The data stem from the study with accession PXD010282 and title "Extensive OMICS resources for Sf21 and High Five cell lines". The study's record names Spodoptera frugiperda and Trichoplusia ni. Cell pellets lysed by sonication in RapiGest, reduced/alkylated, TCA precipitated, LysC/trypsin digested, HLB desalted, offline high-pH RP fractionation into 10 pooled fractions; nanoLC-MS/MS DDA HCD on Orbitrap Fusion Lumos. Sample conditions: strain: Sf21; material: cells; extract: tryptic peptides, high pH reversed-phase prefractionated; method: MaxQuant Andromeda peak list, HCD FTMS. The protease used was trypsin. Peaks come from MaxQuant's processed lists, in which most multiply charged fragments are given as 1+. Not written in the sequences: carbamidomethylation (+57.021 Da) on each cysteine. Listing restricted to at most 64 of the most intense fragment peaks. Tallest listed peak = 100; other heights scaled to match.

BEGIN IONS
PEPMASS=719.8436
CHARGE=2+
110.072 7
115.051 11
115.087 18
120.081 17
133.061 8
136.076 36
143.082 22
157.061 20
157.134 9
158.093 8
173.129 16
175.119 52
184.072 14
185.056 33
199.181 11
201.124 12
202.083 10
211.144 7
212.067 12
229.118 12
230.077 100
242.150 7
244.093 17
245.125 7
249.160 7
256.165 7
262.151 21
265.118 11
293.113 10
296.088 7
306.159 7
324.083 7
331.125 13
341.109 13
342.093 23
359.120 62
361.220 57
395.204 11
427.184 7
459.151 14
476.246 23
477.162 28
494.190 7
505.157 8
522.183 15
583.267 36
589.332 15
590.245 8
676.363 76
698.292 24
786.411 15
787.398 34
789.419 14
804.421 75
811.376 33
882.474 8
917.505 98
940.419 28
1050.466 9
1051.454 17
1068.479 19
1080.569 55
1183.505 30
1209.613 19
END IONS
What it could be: {"NN[Deamidated]EYLQSLDVSR": "probable, 85%", "N[Deamidated]NEYLQSLDVSR": "outside chance, 10%"}
Same sequence; the site is what is uncertain.
Elemental formula: C60H95N17O24
Calculated mass: 1437.6736 Da
Bonds covered: 10 of 11
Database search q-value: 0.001
Residues whose order the peaks leave open: N1-N2
Assignments (best match): 175.119: y1, 262.151: y2, 361.220: y3, 476.246: y4, 589.332: y5, 676.363: y6, 804.421: y7, 917.505: y8, 1080.569: y9, 1209.613: y10, 230.077: b2, 359.120: b3, 522.183: b4, 158.093: y1-NH3, 245.125: y2-NH3, 786.411: y7-H2O, 787.398: y7-NH3, 212.067: b2-H2O, 341.109: b3-H2O, 342.093: b3-NH3, 505.157: b4-NH3, 202.083: a2, 331.125: a3, 494.190: a4, 173.129: SL-CO internal, 201.124: SL internal, 229.118: LD internal, 242.150: LQ internal, 265.118: EY-CO internal, 293.113: EY internal, 136.076: Y immonium